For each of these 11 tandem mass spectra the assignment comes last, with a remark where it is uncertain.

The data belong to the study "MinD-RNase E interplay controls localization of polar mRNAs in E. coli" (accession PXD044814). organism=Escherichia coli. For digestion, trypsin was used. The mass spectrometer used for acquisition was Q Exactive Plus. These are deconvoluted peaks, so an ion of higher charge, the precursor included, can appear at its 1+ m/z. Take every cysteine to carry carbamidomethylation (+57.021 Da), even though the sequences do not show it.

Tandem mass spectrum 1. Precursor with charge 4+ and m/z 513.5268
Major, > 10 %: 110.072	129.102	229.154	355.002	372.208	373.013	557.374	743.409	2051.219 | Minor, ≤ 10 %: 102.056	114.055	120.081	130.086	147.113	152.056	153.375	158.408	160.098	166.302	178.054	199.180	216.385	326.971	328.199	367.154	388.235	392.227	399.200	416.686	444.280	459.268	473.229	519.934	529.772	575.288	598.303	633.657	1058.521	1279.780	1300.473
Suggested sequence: AHNSGHEVLIHLPMAPLSK
Certainty: fairly high, 90%
Annotation: imm. E = 102.056, imm. H = 110.072, y1-H2O = 129.102, y1-NH3 = 130.086, y1 = 147.113, b7++ = 367.154, y7++ = 372.208, b11+++ = 399.200, b8++ = 416.686, y4 = 444.280, b9++ = 473.229, b10++ = 529.772, b11++ = 598.303, y7 = 743.409, b10 = 1058.521

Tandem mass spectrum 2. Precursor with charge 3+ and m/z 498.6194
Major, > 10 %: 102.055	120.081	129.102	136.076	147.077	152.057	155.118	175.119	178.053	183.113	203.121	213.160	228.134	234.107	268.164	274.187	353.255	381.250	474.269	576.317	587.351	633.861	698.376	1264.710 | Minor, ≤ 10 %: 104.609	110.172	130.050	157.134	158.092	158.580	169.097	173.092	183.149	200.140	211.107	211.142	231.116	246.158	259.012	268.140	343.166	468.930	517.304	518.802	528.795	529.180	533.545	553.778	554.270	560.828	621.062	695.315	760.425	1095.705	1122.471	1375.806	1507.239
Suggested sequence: LNPLALRKPDAASQ
Certainty: fairly high, 90%
Annotation: y1-NH3 = 130.050, y1 = 147.077, a2 = 200.140, b2-NH3 = 211.107, b2 = 228.134, y2 = 234.107, y10++ = 528.795, y12++ = 633.861

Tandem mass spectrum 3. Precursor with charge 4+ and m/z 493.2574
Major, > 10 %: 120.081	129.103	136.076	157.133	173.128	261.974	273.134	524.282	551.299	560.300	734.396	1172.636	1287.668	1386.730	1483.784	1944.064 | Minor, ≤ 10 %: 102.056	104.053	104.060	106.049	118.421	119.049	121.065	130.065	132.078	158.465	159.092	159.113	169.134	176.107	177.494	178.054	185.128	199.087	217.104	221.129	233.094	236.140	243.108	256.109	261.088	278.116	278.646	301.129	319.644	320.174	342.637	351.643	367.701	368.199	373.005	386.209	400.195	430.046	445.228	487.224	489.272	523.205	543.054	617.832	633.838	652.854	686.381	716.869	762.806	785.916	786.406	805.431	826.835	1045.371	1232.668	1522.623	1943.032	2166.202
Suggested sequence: NWVSPVDAIVERDEKGR
Certainty: high, 99%
Annotation: imm. E = 102.056, internal-AI-CO = 157.133, imm. W = 159.092, internal-AI = 185.128, y4-H2O++ = 236.140, a2 = 273.134, b2 = 301.129, b3 = 400.195, y7++ = 445.228, b4 = 487.224, y4 = 489.272, y14+++ = 524.282, y9++ = 551.299, y14++ = 785.916, y10 = 1172.636, y11 = 1287.668, y12 = 1386.730, y13 = 1483.784

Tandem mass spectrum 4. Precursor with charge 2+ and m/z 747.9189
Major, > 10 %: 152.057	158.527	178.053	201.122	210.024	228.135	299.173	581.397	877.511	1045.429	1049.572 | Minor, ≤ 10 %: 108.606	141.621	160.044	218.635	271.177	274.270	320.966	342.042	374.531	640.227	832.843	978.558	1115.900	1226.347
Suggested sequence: GGIAFATPPGTPLAPK
Certainty: fairly high, 90%
Annotation: b3 = 228.135, a4 = 271.177, b4 = 299.173, y9 = 877.511, y10 = 978.558

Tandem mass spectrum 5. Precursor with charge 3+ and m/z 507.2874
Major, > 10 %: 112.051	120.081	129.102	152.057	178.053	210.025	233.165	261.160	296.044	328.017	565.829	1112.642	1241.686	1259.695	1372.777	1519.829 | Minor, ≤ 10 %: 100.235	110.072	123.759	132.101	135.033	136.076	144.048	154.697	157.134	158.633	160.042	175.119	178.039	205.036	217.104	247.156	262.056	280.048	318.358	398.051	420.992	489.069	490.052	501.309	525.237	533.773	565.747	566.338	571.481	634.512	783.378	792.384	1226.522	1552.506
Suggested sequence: FLEEGDKAKITLR
Certainty: fairly high, 90%
Annotation: imm. F = 120.081, y1 = 175.119, a2 = 233.165, b2 = 261.160, y9++ = 501.309, y10++ = 565.829, y10-H2O = 1112.642, y11-H2O = 1241.686, y11 = 1259.695, y12 = 1372.777

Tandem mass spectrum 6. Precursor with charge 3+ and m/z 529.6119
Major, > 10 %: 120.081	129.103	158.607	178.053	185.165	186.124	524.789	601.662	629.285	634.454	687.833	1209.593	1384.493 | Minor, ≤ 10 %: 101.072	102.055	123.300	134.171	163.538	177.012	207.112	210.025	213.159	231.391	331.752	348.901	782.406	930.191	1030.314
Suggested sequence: VIFNKENIGKYDF
Certainty: low, 60%
Other candidates: none of these (low, 40%)
Annotation: imm. E = 102.055, imm. F = 120.081, a2 = 185.165, internal-GK = 186.124, b2 = 213.159, y5 = 629.285, y11++ = 687.833, y10-H2O = 1209.593

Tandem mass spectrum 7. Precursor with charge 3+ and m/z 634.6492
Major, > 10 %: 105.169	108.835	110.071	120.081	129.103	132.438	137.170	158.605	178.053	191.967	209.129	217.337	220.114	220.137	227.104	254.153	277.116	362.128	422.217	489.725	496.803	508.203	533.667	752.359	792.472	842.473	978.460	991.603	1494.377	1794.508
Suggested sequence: GYKLTLTM[+15.9949]PETM[+15.9949]SIER
Certainty: low, 60%
Other candidates: none of these (low, 40%)
Annotation: y3++ = 209.129, y8++ = 489.725, y6 = 752.359, y8 = 978.460

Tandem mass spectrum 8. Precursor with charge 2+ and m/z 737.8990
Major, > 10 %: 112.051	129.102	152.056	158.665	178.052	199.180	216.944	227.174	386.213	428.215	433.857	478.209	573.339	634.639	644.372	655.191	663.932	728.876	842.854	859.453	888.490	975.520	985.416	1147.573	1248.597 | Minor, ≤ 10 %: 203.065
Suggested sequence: LLTGDSPFAANALGK
Certainty: fairly high, 90%
Annotation: y1-H2O = 129.102, a2 = 199.180, internal-DS = 203.065, b2 = 227.174, y6 = 573.339, y7 = 644.372, y9 = 888.490, y10 = 975.520, y12 = 1147.573, y13 = 1248.597

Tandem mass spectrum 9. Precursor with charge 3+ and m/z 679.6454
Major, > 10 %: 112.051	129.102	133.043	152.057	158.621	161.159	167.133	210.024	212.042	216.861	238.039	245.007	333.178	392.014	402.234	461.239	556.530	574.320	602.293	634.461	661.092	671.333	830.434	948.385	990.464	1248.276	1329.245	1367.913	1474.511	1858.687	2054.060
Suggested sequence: KQMDVCADVCQQIAGGEK
Certainty: fairly high, 90%
Annotation: y1-H2O = 129.102, imm. C(cam) = 133.043, y3 = 333.178, y5 = 461.239, y6 = 574.320, b5 = 602.293, y8 = 830.434, b8 = 948.385, y9 = 990.464

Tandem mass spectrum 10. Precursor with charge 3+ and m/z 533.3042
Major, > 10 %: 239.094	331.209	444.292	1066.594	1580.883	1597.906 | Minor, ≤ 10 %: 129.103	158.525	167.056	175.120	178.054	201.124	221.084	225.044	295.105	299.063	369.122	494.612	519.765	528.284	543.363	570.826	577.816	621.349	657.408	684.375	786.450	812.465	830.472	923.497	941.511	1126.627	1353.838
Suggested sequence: DELRGLKENVIVGR
Certainty: high, 99%
Annotation: y1 = 175.120, y3 = 331.209, y4 = 444.292, b9-NH3++ = 519.765, b9++ = 528.284, y5 = 543.363, b10++ = 577.816, y6 = 657.408, b6 = 684.375, y7 = 786.450, b7 = 812.465, b8-H2O = 923.497, b8 = 941.511, y12 = 1353.838, parent = 1597.906

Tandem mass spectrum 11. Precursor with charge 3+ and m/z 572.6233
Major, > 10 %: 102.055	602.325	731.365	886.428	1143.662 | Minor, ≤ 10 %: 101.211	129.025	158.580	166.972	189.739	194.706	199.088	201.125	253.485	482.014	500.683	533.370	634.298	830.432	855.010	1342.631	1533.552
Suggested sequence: EKAQTQAEVEAQQQK
Certainty: low, 60%
Other candidates: none of these (low, 40%)
Annotation: a1 = 102.055, y5 = 602.325, y6 = 731.365, y7 = 830.432, b8 = 886.428